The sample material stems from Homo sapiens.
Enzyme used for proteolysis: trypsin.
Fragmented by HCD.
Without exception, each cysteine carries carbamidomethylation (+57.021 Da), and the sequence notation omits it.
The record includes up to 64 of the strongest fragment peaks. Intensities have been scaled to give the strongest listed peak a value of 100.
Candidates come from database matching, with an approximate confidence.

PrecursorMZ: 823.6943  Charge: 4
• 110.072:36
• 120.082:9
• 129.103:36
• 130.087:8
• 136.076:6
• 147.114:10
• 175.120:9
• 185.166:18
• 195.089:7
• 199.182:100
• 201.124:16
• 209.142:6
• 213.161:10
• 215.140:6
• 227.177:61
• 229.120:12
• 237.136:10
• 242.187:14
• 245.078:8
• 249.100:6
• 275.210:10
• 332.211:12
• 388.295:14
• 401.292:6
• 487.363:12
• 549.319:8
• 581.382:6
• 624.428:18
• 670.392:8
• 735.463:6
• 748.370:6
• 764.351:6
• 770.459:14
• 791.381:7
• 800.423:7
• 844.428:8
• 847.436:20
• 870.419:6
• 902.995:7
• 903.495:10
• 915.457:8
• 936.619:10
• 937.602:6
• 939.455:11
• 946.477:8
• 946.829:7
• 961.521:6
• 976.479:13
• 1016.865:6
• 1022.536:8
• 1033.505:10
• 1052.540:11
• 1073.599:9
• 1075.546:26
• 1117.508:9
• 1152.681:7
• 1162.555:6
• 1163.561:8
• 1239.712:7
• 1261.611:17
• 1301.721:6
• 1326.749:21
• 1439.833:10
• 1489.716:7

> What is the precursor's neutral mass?
Result 3290.748 Da; calc: (m/z − 1.00728) × 4.

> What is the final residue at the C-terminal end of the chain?
Lysine (K).

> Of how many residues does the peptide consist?
Length: 30 residues.

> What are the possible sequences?
LLVESLFRDLDADGNGHLSSSELAQHVLKK, high

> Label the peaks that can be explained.
y_1 147.114, y_2 275.210, y_3 388.295, y_4 487.363, y_5 624.428, y_10 1152.681, y_11 1239.712, y_12 1326.749, y_13 1439.833, y_17^2 902.995, y_28^3 1022.536, b_2 227.177, b_9 1073.599, b_11 1301.721, b_24^3 847.436, y_1-H2O 129.103, y_1-NH3 130.087, y_6-NH3 735.463, a_2 199.182, internal LV-CO 185.166, internal GH 195.089, internal SL 201.124, internal HV-CO 209.142, internal LV 213.161, internal VE 229.120, internal HV 237.136, internal LK 242.187, imm(H) 110.072, imm(F) 120.082, y_17^2 isotope 903.495